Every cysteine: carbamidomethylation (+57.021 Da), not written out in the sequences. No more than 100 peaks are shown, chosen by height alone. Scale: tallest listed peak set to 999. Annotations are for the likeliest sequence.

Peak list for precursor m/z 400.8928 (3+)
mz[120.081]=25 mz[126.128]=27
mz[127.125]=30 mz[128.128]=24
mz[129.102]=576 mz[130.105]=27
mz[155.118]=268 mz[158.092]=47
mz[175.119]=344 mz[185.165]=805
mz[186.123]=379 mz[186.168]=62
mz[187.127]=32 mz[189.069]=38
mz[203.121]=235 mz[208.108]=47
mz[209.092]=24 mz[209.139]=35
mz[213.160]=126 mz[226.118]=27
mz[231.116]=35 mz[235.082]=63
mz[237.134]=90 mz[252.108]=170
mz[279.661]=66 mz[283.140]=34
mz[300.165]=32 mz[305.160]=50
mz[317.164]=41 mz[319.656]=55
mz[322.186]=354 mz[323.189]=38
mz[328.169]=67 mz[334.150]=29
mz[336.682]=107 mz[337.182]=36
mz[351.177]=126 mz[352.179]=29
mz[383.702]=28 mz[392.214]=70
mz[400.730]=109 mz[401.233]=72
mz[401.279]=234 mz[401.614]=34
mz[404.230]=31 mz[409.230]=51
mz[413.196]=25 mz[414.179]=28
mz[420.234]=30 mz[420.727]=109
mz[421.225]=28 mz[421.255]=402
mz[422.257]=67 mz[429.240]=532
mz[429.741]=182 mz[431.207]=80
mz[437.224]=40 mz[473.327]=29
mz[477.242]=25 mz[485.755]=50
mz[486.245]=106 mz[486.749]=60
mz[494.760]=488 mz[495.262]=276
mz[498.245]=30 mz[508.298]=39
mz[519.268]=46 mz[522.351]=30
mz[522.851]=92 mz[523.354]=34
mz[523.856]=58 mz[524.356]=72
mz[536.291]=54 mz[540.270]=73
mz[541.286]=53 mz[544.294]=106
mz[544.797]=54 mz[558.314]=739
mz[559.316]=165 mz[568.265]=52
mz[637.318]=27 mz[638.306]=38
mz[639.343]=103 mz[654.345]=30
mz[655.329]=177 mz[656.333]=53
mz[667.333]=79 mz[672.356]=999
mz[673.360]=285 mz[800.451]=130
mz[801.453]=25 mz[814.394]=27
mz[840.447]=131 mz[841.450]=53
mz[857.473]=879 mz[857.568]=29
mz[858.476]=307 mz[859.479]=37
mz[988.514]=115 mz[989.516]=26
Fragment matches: 672.356 = y5; 857.473 = y7; 185.165 = a2; 558.314 = y4; 429.240 = y7++; 494.760 = y8++; 421.255 = y3; 186.123 = int GK; 322.186 = y2; 175.119 = y1; 858.476 = y7 M+1; 673.360 = y5 M+1; 495.262 = y8++ M+1; 203.121 = int VM-CO; 429.741 = y7++ M+1; 655.329 = y5-NH3; 252.108 = int NH; 559.316 = y4 M+1; 840.447 = y7-NH3; 800.451 = y6; 213.160 = b2; 351.177 = int NHV; 988.514 = y8; 420.727 = y7-NH3++; 336.682 = y5++; 486.245 = y8-NH3++; 544.294 = y9++; 237.134 = int HV; 431.207 = int MGKN; 392.214 = y6-NH3++; 328.169 = y5-NH3++; 422.257 = y3 M+1; 279.661 = y4++; 186.168 = a2 M+1; 486.749 = y8-NH3++ M+1; 544.797 = y9++ M+1; 541.286 = y4-NH3; 656.333 = y5-NH3 M+1; 841.450 = y7-NH3 M+1; 305.160 = y2-NH3; 158.092 = y1-NH3; 317.164 = int MGK; 437.224 = int GKNH; 189.069 = int MG; 323.189 = y2 M+1; 859.479 = y7 M+2; 337.182 = y5++ M+1; 231.116 = int VM; 209.139 = int HV-CO; 187.127 = int GK M+1; 300.165 = int GKN; 404.230 = y3-NH3; 498.245 = int NHVF; 352.179 = int NHV M+1; 421.225 = y7-NH3++ M+1; 989.516 = y8 M+1; 120.081 = immonium F; 801.453 = y6 M+1
Best match: IVMGKNHVFR, almost certain
Modified residues: none; Chemical formula: C54H89N17O12S; Precursor error: -2.6 ppm; Cleavages seen: 9 of 9; Residues the ladder does not order: none

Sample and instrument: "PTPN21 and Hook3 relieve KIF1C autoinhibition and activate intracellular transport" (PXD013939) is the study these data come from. Sample species: Homo sapiens. Experimental condition: material: purified recombinant KIF1C-GFP; treatment: none (KIF1C alone); salt: 150 mM NaCl. Enzymatic digestion was performed using trypsin. The measurements were made on Orbitrap Fusion.